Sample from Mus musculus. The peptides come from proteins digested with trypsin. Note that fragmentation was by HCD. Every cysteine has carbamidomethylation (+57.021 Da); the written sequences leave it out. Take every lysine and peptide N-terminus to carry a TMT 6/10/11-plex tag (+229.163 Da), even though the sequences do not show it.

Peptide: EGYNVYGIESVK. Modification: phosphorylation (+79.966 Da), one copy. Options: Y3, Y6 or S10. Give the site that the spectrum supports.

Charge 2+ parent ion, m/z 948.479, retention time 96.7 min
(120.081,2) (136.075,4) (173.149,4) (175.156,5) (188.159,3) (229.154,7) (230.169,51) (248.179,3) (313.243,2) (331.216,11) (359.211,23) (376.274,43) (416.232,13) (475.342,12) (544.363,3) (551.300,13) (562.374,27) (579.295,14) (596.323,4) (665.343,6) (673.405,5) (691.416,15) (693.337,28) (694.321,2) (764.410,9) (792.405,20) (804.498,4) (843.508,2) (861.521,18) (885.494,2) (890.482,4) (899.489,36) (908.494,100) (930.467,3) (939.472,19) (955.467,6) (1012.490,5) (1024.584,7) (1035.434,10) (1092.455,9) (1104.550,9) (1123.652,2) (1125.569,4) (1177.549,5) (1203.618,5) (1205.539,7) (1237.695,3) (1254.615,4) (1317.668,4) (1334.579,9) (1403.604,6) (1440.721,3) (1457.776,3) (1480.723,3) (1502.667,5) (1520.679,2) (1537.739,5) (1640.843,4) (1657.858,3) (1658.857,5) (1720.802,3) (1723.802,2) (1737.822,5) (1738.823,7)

Supporting ion data: b3 at 579.295, b4 at 693.337 and b5 at 792.405. Fit: Y6, not Y3. y3 at 562.374, y4 at 691.416 and y6 at 861.521 can be matched with the modification on Y6, but not with it on S10. The modification is assigned to Y6: EGYNVY[Phospho]GIESVK.

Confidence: 99%
Ion assignments:
tag ion 230.169
y1 376.274
parent-H3PO4²⁺ 899.489
b4 693.337
y3 562.374
b1 359.211
b5 792.405
parent-H2O²⁺ 939.472
y6 861.521
y4 691.416
b3 579.295
b2 416.232
a3 551.300
y2 475.342
a1 331.216
b6 1035.434
y7 1104.550
a5 764.410
b7 1092.455
b9 1334.579
b8 1205.539
b10-H2O 1403.604
a4 665.343
y8 1203.618
y11 1537.739
b11-H2O 1502.667
y4-H2O 673.405
a8 1177.549
y5 804.498
y9 1317.668
immonium Y 136.075
y3-H2O 544.363
y10 1480.723
b11 1520.679
y6-H2O 843.508